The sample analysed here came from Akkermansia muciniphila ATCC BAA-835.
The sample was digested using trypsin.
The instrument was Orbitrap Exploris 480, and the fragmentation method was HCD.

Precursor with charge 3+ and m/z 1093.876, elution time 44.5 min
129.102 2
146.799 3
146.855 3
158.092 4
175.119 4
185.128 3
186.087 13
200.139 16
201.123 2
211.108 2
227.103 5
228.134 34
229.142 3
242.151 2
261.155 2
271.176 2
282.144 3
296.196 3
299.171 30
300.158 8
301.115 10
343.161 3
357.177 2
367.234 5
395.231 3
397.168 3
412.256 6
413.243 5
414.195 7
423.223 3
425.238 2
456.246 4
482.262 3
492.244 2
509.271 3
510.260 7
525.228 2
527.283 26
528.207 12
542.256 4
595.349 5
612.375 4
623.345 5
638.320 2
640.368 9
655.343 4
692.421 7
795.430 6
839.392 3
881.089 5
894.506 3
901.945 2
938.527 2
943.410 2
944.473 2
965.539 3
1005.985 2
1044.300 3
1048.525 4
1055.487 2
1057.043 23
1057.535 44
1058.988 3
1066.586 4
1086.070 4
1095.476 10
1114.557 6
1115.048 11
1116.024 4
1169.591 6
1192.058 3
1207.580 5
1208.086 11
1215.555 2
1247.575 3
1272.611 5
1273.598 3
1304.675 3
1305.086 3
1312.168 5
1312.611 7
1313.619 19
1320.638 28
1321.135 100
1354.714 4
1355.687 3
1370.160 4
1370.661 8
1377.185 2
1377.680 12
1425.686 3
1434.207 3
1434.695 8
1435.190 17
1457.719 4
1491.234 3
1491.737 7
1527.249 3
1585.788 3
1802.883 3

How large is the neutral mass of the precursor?
3278.606 Da = 3 × (m/z − 1.00728).

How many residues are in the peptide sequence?
Its length is 30 residues.

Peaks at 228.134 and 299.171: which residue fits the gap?
The gap is 71.037, which matches alanine (A), residue mass 71.037.

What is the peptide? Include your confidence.
NLALDLPEWDPTLCIQCGKCTAVCPHAVIR [99%]

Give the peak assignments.
158.092 y1-NH3+ | 175.119 y1+ | 200.139 a2+ | 211.108 b2-NH3+ | 228.134 b2+ | 271.176 a3+ | 282.144 b3-NH3+ | 299.171 b3+ | 300.158 internal ALD | 395.231 b4-NH3+ | 412.256 b4+ | 413.243 internal LALD | 509.271 b5-H2O+ | 510.260 b5-NH3+ | 527.283 b5+ | 528.207 internal PEWD | 612.375 a6+ | 623.345 b6-NH3+ | 640.368 b6+ | 692.421 y6+ | 795.430 y7+ | 894.506 y8+ | 965.539 y9+ | 1048.525 y20-NH3++ | 1057.043 y20++ | 1066.586 y10+ | 1114.557 y21++ | 1169.591 y11+ | 1207.580 y22++ | 1208.086 y22++ iso1 | 1320.638 y24++ | 1354.714 y13+ | 1377.185 y25++ | 1425.686 y26-H2O++ | 1434.695 y26++ | 1435.190 y26++ iso1 | 1457.719 y14+ | 1491.234 y27++ | 1491.737 y27++ iso1 | 1585.788 y15+

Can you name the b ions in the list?
b2, b3, b4, b5 and b6.

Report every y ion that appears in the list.
y1, y6, y7, y8, y9, y10, y11, y13, y14, y15, y20, y21, y22, y24, y25, y26 and y27.